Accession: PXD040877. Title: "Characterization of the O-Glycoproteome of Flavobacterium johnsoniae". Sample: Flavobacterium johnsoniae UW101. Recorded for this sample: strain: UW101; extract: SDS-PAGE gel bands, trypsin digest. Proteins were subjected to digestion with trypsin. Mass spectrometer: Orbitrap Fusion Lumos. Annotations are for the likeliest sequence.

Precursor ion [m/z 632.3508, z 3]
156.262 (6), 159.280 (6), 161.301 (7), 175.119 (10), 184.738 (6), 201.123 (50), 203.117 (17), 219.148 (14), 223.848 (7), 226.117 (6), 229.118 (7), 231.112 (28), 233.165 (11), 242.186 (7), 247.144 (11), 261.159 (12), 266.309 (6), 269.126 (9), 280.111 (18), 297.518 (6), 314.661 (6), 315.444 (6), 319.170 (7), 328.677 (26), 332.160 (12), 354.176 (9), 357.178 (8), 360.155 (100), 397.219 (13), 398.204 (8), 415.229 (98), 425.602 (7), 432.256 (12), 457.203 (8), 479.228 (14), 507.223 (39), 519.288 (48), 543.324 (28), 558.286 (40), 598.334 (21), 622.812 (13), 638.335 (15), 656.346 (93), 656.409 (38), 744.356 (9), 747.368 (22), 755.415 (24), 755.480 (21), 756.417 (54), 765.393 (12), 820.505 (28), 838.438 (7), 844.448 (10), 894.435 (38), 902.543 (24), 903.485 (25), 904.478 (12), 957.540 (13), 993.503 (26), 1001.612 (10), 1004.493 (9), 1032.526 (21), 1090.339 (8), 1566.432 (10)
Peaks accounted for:
201.123,a2
229.118,b2
261.159,y2
269.126,internal-PGN
357.178,b3
397.219,y4-H2O
398.204,y4-NH3
415.229,y4
543.324,y5
656.409,y6
747.368,b6
755.480,y7
894.435,b7
902.543,y8
993.503,b8
1001.612,y9
Candidate: DIQDKFFVFVLKPGNK - 99%
Modifications: none; Theoretical neutral mass: 1894.0353 Da; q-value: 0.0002; Species: Flavobacterium johnsoniae; Residues the ladder does not order: D1-I2, D4-F6, P13-G14, N15-K16